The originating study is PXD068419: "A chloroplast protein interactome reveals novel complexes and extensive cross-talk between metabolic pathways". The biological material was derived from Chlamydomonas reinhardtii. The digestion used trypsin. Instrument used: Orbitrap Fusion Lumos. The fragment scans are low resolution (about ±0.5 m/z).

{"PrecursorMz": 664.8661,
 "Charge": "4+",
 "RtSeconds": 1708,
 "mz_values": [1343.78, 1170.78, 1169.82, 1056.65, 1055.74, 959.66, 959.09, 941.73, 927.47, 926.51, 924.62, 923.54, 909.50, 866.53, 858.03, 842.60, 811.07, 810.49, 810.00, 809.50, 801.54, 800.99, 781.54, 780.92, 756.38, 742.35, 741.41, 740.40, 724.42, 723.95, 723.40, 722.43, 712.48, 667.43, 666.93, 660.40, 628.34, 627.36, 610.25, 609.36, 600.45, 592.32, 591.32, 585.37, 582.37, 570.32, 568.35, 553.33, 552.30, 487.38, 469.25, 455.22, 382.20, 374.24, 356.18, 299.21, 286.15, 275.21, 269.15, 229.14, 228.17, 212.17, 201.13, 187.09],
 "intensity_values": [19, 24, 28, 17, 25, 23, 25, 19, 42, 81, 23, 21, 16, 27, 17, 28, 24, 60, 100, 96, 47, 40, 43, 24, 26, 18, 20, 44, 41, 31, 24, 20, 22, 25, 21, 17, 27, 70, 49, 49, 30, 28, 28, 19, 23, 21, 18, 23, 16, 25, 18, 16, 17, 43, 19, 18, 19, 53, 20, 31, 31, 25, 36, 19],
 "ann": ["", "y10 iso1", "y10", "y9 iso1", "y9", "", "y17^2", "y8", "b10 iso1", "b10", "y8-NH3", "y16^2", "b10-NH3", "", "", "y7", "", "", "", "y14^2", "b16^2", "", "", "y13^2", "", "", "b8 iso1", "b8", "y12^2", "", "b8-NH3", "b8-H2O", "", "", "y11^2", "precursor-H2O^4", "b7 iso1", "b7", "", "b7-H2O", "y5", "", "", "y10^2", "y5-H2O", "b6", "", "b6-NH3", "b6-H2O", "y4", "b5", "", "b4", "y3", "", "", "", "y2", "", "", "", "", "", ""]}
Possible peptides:
1) LGPNSTGIADLGNNYNNVNKLIVKK | 99%
Modified residues: none
Precursor mass error: +0.3 ppm
Matched intensity: 58%
Cleavages seen: 19 of 24
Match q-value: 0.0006
Residues the ladder does not order: L1-N4, N19-K20